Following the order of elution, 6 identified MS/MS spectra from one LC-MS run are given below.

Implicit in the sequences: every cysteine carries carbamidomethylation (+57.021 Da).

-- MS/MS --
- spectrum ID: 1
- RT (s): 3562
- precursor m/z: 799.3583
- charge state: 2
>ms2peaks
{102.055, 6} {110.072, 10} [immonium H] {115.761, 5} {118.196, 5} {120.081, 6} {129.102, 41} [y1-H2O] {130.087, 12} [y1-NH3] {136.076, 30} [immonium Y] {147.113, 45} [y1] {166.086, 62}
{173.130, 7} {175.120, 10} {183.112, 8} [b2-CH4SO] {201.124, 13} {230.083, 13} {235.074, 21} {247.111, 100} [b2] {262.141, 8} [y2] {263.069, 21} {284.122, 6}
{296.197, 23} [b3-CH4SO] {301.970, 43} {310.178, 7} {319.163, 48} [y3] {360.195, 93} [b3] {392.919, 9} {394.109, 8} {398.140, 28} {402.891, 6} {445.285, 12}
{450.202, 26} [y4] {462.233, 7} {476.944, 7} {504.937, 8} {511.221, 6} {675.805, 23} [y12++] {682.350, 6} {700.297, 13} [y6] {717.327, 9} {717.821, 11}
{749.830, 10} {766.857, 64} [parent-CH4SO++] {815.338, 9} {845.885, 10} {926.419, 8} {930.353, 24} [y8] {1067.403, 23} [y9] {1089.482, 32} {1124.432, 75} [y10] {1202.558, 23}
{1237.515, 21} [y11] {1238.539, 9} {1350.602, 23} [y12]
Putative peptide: VM[Oxidation]LLGHDDSYMGDK picked at isotope +1
Conf.: secure
Formula: C67H105N17O24S2 | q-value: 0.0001

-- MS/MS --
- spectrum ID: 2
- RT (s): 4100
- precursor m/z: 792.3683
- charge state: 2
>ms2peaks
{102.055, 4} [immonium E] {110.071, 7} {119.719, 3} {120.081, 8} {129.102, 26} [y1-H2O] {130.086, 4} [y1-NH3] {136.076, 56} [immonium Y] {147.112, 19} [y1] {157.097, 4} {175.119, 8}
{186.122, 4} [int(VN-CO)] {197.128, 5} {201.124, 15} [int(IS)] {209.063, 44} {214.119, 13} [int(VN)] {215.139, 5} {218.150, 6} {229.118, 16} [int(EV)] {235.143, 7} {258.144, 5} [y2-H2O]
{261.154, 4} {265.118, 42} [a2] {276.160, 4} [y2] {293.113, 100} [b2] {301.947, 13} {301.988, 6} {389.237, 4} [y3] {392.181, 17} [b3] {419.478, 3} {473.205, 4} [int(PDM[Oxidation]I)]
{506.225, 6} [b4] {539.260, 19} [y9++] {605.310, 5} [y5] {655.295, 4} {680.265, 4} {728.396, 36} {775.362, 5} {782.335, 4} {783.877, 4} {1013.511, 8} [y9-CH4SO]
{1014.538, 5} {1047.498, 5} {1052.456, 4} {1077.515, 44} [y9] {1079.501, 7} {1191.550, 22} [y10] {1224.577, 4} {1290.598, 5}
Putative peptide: YEVNPDM[Oxidation]ISEIEK picked at isotope +1
Conf.: secure
Formula: C68H107N15O26S | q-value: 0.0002

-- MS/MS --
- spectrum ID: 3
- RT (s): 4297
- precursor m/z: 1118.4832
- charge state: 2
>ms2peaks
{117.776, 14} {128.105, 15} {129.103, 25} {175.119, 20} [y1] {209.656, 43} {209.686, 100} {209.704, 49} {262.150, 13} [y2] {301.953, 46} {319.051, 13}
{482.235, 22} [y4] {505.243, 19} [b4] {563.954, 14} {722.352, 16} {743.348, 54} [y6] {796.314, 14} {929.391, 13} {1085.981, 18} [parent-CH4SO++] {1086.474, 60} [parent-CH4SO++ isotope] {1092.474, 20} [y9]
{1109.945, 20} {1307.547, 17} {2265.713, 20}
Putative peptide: KFNDEFM[Oxidation]SQYADNFGYSR picked at isotope +1
Conf.: probable
Formula: C99H135N25O33S | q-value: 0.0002

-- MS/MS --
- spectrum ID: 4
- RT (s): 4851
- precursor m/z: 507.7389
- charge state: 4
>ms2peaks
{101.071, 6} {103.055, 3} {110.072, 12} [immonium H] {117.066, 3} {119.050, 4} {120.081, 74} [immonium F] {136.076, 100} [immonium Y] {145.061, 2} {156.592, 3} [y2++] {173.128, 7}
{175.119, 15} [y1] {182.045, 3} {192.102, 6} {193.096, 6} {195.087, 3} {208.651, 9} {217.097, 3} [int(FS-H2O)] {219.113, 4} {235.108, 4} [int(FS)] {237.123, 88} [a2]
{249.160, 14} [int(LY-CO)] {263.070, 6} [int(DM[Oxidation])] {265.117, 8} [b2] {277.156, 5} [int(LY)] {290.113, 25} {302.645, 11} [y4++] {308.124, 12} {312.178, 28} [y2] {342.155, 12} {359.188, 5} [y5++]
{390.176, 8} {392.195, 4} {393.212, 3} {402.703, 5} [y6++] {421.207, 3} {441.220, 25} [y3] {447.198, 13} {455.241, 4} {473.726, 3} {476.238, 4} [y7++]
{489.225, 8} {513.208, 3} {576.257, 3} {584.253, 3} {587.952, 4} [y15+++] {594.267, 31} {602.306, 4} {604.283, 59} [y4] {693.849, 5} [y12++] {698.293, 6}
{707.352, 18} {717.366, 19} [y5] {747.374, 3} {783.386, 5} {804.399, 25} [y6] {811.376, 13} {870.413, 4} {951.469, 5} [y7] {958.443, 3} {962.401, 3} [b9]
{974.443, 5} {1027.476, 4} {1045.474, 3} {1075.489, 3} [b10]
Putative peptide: TYDM[Oxidation]IHAGGLFSLYEHR picked at isotope +2
Conf.: probable
Formula: C91H132N24O27S | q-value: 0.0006

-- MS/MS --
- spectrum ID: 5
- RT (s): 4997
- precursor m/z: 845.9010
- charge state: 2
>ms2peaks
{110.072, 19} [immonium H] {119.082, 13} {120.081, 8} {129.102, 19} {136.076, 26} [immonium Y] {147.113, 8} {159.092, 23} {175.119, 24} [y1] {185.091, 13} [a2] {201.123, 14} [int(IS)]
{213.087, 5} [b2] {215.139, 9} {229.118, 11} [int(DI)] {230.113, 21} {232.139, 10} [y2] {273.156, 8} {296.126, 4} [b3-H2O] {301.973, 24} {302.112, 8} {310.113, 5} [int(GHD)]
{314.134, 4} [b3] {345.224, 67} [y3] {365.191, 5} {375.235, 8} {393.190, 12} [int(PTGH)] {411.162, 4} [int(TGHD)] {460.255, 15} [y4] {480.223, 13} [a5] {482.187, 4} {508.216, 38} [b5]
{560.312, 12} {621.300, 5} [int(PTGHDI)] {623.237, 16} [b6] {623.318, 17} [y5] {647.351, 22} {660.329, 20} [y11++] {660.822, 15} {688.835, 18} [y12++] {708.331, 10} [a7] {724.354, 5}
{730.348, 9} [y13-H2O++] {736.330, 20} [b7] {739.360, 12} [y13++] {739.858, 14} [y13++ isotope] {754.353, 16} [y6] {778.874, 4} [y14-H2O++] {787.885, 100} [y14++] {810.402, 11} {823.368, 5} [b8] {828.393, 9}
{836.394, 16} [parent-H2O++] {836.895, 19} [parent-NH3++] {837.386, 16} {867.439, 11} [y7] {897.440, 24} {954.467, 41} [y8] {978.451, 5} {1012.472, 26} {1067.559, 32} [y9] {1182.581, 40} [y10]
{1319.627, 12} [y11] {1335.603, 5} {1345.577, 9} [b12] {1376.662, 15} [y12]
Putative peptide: DPTGHDISLMYDLGR picked at isotope +1
Conf.: secure
Formula: C72H112N20O25S | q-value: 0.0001

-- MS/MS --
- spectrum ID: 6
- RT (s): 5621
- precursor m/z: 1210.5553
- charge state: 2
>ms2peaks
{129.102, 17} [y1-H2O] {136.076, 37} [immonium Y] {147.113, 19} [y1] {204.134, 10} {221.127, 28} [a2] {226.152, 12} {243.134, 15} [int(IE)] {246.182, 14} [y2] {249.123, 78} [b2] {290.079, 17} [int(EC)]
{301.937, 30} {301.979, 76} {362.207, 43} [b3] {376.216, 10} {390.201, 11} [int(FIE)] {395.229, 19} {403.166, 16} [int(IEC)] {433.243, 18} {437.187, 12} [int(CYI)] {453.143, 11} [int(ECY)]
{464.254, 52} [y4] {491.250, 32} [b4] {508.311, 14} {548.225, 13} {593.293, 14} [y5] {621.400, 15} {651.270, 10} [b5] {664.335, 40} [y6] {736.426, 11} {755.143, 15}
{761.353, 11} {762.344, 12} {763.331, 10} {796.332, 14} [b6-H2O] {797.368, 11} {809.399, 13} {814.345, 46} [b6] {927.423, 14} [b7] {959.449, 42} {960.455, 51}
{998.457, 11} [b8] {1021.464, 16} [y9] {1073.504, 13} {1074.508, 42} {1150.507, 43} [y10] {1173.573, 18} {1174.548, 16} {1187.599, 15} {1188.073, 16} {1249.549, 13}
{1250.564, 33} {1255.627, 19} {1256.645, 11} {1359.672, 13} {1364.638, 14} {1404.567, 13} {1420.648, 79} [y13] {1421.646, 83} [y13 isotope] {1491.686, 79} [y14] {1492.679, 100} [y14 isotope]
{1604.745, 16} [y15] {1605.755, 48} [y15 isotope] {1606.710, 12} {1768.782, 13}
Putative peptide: TFIECYIAGNVENNEAESMVK picked at isotope +2
Conf.: secure
Formula: C103H160N26O37S2 | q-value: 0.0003

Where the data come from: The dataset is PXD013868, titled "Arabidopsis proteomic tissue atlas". The sample was prepared from Arabidopsis thaliana. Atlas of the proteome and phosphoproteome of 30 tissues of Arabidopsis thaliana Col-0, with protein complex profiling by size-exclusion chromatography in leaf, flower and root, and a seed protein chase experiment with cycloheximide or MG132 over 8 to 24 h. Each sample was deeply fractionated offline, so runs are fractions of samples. The sample: strain: Columbia-0; genotype: wild type. Enzyme used for proteolysis: trypsin. Setup: Q Exactive HF, HCD.